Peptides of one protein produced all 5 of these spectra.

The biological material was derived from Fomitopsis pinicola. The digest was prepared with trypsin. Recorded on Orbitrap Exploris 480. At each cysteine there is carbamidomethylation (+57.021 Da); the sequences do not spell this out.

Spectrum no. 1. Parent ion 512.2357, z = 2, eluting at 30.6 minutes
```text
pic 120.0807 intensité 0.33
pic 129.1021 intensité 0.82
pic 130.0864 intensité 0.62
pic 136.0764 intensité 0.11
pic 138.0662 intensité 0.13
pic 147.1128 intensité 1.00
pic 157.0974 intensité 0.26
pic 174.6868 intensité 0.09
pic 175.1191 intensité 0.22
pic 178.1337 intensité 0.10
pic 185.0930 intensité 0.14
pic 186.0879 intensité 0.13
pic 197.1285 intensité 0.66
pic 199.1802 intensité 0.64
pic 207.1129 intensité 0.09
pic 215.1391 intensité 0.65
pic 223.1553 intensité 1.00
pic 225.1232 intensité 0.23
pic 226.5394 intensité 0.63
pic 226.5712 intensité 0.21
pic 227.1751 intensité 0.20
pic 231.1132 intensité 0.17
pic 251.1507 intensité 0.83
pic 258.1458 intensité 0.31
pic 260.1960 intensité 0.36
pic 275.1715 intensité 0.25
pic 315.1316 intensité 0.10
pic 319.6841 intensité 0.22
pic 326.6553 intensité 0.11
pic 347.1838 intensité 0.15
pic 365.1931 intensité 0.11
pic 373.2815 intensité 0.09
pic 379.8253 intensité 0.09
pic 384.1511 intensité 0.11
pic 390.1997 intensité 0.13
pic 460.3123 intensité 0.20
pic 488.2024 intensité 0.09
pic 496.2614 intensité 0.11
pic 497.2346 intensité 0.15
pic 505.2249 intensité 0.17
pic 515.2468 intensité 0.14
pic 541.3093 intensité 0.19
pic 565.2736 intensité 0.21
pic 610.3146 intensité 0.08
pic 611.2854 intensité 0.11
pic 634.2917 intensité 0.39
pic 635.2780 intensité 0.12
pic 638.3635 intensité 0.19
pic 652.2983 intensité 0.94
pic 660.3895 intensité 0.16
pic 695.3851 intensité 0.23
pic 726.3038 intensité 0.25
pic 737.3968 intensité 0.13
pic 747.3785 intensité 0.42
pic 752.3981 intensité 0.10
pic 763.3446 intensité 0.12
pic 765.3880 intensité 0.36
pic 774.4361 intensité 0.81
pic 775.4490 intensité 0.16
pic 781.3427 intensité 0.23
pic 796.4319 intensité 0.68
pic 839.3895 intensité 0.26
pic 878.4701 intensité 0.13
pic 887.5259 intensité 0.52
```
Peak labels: 147.1128: y1, 652.2983: y5, 129.1021: y1-H2O, 215.1391: a2, 130.0864: y1-NH3, 634.2917: y5-H2O, 120.0807: immonium F, 258.1458: y2-NH3, 275.1715: y2, 781.3427: y6, 225.1232: b2-H2O, 505.2249: y4, 390.1997: y3, 635.2780: y5-NH3, 326.6553: y5²⁺, 488.2024: y4-NH3
Candidates: {"ELEFDDQK": "99%"}
Further peaks fit a co-eluting peptide: HLNAESLLK, charge 2, m/z 512.79; its peaks: 251.1507: b2, 260.1960: y2, 365.1931: b3, 373.2815: y3, 460.3123: y4, 565.2736: b5, 765.3880: b7, 774.4361: y7, 878.4701: b8, 887.5259: y8

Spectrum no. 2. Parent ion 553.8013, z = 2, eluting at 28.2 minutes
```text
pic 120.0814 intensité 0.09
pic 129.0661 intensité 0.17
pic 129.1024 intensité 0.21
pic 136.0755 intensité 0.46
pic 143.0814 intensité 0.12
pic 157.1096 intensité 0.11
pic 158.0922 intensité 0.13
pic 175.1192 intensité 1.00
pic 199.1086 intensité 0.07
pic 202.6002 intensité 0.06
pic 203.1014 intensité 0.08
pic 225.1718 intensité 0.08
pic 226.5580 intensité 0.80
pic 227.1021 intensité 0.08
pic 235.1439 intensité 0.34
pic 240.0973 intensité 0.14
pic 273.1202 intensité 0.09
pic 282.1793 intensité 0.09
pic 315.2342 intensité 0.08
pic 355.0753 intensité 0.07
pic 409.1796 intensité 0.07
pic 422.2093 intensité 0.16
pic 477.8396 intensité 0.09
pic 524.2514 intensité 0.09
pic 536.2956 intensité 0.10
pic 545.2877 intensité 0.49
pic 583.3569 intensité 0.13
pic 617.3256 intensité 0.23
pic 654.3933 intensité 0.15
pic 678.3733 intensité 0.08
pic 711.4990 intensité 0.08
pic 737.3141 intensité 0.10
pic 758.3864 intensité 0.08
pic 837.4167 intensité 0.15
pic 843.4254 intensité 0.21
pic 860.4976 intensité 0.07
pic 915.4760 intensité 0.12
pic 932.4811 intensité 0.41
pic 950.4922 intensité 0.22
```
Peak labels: 175.1192: y1, 545.2877: p-NH3²⁺, 136.0755: immonium Y, 932.4811: b8, 950.4922: y8, 837.4167: y7, 654.3933: b6, 583.3569: b5, 158.0922: y1-NH3, 157.1096: y1-H2O, 273.1202: y2-NH3, 524.2514: y4
Candidates: {"RLALEAYDR": "99%"}

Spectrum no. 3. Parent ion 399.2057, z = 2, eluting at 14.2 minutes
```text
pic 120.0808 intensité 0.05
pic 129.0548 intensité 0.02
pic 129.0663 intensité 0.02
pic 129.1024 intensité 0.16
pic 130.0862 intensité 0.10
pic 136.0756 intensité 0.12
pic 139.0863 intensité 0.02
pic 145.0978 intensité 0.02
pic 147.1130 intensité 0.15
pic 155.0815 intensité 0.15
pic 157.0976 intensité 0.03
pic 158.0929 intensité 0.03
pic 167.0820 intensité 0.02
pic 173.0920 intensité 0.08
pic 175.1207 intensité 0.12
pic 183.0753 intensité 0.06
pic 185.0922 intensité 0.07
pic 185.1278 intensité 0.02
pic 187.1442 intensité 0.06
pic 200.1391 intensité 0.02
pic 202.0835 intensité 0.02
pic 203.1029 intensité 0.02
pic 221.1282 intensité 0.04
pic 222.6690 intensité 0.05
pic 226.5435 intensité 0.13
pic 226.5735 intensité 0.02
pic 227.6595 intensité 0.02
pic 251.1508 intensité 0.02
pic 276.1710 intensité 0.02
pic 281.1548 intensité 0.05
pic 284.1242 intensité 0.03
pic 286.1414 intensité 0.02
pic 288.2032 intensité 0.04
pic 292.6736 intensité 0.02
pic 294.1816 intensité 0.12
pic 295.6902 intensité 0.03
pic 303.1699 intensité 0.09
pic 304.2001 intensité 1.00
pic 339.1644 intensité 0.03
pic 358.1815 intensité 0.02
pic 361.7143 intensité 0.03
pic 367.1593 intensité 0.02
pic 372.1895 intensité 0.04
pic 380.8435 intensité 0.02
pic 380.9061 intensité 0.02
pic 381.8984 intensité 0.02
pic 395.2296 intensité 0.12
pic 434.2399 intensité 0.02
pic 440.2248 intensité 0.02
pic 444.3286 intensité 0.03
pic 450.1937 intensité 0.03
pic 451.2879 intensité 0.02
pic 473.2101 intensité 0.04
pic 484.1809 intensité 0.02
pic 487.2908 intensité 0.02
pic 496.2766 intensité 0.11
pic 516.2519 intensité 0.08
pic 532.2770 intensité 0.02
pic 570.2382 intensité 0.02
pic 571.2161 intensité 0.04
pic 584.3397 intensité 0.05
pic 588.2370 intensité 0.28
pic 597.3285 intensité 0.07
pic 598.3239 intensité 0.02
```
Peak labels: 129.1024: y1-H2O, 147.1130: y1, 395.2296: y3, 294.1816: y2, 496.2766: y4, 130.0862: y1-NH3, 173.0920: a2, 597.3285: y5, 183.0753: b2-H2O, 120.0808: immonium F, 284.1242: b3-H2O, 276.1710: y2-H2O
Candidates: {"EATTTFK": "99%"}

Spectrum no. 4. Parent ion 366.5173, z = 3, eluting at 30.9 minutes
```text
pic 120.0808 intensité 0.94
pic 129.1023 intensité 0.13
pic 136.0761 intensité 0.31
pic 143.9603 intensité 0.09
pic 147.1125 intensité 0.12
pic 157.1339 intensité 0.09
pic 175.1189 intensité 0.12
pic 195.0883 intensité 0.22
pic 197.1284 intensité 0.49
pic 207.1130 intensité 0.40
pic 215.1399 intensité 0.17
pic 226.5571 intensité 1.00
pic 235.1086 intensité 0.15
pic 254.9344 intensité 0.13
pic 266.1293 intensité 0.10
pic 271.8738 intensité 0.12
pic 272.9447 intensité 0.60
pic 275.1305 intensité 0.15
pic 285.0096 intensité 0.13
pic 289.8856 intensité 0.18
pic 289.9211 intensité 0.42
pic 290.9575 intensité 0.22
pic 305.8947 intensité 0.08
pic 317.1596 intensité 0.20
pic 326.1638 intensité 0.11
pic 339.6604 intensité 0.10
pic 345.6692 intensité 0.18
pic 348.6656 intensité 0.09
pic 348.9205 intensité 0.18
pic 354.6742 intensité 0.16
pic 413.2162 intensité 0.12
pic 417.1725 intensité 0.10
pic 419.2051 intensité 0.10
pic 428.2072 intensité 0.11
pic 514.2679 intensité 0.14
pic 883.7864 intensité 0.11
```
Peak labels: 120.0808: immonium F, 207.1130: y4²⁺, 317.1596: y6-H2O²⁺, 345.6692: y7-H2O²⁺, 215.1399: a2, 354.6742: y7²⁺, 514.2679: y5, 413.2162: y4, 326.1638: y6²⁺, 428.2072: y8²⁺, 419.2051: y8-H2O²⁺
Candidates: {"ELFGHTGSHL": "99%"}

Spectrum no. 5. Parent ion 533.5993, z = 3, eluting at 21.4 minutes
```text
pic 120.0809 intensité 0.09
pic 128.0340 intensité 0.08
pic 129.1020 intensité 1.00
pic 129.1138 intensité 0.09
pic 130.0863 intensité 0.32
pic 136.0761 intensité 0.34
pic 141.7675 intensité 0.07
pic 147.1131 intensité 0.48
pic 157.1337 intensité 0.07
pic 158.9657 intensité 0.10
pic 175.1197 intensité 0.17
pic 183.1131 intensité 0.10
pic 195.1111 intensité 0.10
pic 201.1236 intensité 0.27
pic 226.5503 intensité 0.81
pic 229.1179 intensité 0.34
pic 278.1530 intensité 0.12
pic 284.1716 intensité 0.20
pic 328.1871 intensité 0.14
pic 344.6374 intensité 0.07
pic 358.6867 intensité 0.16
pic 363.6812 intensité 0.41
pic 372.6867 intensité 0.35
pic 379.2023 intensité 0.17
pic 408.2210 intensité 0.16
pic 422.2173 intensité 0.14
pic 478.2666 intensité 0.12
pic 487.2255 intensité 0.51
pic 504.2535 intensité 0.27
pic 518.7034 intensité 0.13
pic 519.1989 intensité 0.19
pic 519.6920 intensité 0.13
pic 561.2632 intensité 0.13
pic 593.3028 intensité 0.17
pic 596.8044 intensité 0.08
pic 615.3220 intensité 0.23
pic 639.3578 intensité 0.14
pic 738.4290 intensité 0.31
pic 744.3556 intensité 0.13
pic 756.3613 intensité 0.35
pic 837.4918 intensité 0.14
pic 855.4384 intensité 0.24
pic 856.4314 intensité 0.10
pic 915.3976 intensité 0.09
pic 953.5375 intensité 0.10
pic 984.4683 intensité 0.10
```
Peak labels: 129.1020: y1-H2O, 487.2255: b5, 147.1131: y1, 363.6812: b7-H2O²⁺, 372.6867: b7²⁺, 756.3613: y6, 229.1179: internal-EV, 136.0761: immonium Y, 130.0863: y1-NH3, 201.1236: internal-VT, 855.4384: y7, 615.3220: b6, 379.2023: y3, 593.3028: y5, 422.2173: b8²⁺, 561.2632: b10²⁺, 744.3556: b7, 278.1530: y2, 478.2666: y4, 984.4683: y8, 183.1131: internal-VT-H2O, 129.1138: a1
Candidates: {"RTDGGKEVYDVTMK": "99%"}

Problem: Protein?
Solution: Metalloprotease (FOMPIDRAFT_159018, S8FVW8, Fomitopsis schrenkii).

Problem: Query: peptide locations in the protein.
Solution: RTDGGKEVYDVTMK (289-302), RLALEAYDR (320-328), ELEFDDQK (429-436), EATTTFK (666-672), ELFGHTGSHL (758-767).

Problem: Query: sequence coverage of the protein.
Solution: 48 out of 767 residues (6%).